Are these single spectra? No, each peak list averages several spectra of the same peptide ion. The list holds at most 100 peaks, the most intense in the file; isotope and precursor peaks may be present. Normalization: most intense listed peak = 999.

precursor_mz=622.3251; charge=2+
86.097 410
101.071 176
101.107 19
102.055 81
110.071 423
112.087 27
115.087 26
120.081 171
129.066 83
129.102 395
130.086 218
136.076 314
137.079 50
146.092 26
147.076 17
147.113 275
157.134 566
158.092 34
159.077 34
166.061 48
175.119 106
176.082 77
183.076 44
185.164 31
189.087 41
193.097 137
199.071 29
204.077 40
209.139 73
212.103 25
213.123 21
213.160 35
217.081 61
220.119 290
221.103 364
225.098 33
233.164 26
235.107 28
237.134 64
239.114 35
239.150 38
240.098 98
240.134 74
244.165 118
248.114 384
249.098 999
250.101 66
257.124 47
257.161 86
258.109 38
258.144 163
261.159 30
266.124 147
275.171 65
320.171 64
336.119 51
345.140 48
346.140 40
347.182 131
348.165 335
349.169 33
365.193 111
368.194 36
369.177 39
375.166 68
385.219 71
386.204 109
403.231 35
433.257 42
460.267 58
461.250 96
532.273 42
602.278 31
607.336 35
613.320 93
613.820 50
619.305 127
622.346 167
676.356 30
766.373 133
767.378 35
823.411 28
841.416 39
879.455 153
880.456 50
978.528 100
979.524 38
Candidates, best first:
1. QHVLFSEQQK 99%
Modified residues: none
Matched intensity: 68%
Peak labels: [(147.113, "y1"), (275.171, "y2"), (403.231, "y3"), (532.273, "y4"), (619.305, "y5"), (766.373, "y6"), (879.455, "y7"), (978.528, "y8"), (266.124, "b2"), (365.193, "b3"), (841.416, "b7"), (129.102, "y1-H2O"), (130.086, "y1-NH3"), (257.161, "y2-H2O"), (258.144, "y2-NH3"), (385.219, "y3-H2O"), (386.204, "y3-NH3"), (602.278, "y5-NH3"), (248.114, "b2-H2O"), (249.098, "b2-NH3"), (347.182, "b3-H2O"), (348.165, "b3-NH3"), (460.267, "b4-H2O"), (461.250, "b4-NH3"), (607.336, "b5-H2O"), (823.411, "b7-H2O"), (101.071, "a1"), (613.320, "precursor-H2O++"), (185.164, "int. VL-CO"), (189.087, "int. SE-CO"), (199.071, "int. SE-H2O"), (209.139, "int. HV-CO"), (213.160, "int. VL"), (217.081, "int. SE"), (233.164, "int. LF-CO"), (235.107, "int. FS"), (237.134, "int. HV"), (240.098, "int. EQ-H2O"), (257.124, "int. QQ"), (258.109, "int. EQ"), (261.159, "int. LF"), (345.140, "int. SEQ"), (86.097, "Imm-L/I"), (101.107, "Imm-K"), (102.055, "Imm-E"), (110.071, "Imm-H"), (120.081, "Imm-F"), (250.101, "b2-NH3 iso1"), (349.169, "b3-NH3 iso1"), (613.820, "precursor-H2O++ iso1"), (767.378, "y6 iso1"), (880.456, "y7 iso1"), (979.524, "y8 iso1")]

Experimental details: Sample origin: Escherichia coli. Peptides were fragmented with HCD.